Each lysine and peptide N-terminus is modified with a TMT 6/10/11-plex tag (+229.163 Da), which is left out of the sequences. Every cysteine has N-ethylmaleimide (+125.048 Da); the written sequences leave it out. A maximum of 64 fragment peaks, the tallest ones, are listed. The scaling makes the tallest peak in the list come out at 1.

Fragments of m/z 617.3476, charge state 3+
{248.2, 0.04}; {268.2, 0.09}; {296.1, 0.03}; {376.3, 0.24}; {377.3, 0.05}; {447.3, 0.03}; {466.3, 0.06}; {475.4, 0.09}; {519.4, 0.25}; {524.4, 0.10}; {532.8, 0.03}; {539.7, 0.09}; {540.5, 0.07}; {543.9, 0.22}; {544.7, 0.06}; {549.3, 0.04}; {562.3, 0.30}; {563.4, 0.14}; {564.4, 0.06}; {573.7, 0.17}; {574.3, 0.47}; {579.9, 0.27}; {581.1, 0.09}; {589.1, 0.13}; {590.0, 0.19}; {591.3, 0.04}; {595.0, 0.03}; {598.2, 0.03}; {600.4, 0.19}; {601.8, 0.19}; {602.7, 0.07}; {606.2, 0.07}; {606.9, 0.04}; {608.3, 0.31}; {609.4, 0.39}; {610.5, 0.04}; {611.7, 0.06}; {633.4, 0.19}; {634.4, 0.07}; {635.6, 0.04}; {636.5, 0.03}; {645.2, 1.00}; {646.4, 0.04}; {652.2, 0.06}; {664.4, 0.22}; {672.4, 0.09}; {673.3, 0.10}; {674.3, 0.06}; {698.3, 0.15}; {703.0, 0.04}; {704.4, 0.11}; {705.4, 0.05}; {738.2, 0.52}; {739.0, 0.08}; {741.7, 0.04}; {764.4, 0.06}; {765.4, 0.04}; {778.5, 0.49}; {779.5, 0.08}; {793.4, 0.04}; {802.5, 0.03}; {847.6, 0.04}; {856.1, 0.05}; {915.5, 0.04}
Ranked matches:
1) YGVSQPDAVAAWK (highly likely, 90%)
Mods: only the fixed ones | Calculated monoisotopic mass: 1849.0140 Da | Matched intensity: 48% | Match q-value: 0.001 | Species: Mus musculus
Explained peaks:
{248.2, 0.04} unknown; {268.2, 0.09} unknown; {296.1, 0.03} unknown; {376.3, 0.24} y(1); {377.3, 0.05} y(1) 13C; {447.3, 0.03} unknown; {466.3, 0.06} unknown; {475.4, 0.09} unknown; {519.4, 0.25} unknown; {524.4, 0.10} b(8)^2; {532.8, 0.03} unknown; {539.7, 0.09} unknown; {540.5, 0.07} unknown; {543.9, 0.22} y(8)^2; {544.7, 0.06} unknown; {549.3, 0.04} b(3); {562.3, 0.30} y(2); {563.4, 0.14} y(2) 13C; {564.4, 0.06} unknown; {573.7, 0.17} b(9)^2; {574.3, 0.47} unknown; {579.9, 0.27} unknown; {581.1, 0.09} unknown; {589.1, 0.13} unknown; {590.0, 0.19} unknown; {591.3, 0.04} unknown; {595.0, 0.03} unknown; {598.2, 0.03} unknown; {600.4, 0.19} b(10)-H2O^2; {601.8, 0.19} unknown; {602.7, 0.07} unknown; {606.2, 0.07} unknown; {606.9, 0.04} unknown; {608.3, 0.31} y(9)^2; {609.4, 0.39} b(10)^2; {610.5, 0.04} unknown; {611.7, 0.06} unknown; {633.4, 0.19} y(3); {634.4, 0.07} y(3) 13C; {635.6, 0.04} unknown; {636.5, 0.03} unknown; {645.2, 1.00} b(11)^2; {646.4, 0.04} unknown; {652.2, 0.06} unknown; {664.4, 0.22} unknown; {672.4, 0.09} unknown; {673.3, 0.10} unknown; {674.3, 0.06} unknown; {698.3, 0.15} unknown; {703.0, 0.04} unknown; {704.4, 0.11} y(4); {705.4, 0.05} y(4) 13C; {738.2, 0.52} b(12)^2; {739.0, 0.08} unknown; {741.7, 0.04} unknown; {764.4, 0.06} b(5); {765.4, 0.04} unknown; {778.5, 0.49} unknown; {779.5, 0.08} unknown; {793.4, 0.04} unknown; {802.5, 0.03} unknown; {847.6, 0.04} unknown; {856.1, 0.05} unknown; {915.5, 0.04} unknown

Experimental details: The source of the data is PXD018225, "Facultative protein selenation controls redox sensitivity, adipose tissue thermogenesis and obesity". The sample under study is from Mus musculus. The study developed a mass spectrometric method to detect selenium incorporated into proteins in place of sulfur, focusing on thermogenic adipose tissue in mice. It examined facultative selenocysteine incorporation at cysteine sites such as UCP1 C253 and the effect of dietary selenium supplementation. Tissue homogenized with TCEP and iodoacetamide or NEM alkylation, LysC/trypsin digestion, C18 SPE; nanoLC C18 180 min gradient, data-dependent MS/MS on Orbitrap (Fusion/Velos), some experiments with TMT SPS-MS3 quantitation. The sample was digested using trypsin. Fragmentation by CID; spectra measured on LTQ Orbitrap Velos. Fragment masses are of low resolution, good to about 0.5 m/z.